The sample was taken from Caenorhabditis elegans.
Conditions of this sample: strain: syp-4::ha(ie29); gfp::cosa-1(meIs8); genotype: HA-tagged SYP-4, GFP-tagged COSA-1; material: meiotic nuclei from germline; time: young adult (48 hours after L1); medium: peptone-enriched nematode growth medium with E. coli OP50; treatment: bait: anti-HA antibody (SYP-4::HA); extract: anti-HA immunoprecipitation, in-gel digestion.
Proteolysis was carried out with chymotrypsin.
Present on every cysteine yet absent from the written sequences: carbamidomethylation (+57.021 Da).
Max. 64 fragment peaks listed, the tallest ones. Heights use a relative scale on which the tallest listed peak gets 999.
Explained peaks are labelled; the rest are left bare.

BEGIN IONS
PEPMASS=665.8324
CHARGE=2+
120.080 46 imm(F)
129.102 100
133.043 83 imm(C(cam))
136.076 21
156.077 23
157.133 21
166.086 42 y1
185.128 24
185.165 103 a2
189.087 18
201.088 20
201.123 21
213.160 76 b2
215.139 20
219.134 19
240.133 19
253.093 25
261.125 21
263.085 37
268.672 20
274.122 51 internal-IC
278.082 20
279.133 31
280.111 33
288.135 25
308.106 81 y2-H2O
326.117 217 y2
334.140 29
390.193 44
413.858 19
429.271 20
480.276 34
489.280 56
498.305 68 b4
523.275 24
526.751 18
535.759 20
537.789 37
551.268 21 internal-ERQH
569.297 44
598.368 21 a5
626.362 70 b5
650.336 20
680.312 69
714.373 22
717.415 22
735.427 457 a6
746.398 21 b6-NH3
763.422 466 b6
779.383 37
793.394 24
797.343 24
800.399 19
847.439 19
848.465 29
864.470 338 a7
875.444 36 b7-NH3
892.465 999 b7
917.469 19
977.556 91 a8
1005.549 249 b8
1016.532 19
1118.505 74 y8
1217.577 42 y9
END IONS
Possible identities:
1. IVERQHEICF, 99%
Modifications: only the fixed ones
Mass error: +0.2 ppm
Explained intensity: 75%
Species: Caenorhabditis elegans
Specificity: one end was not made by the enzyme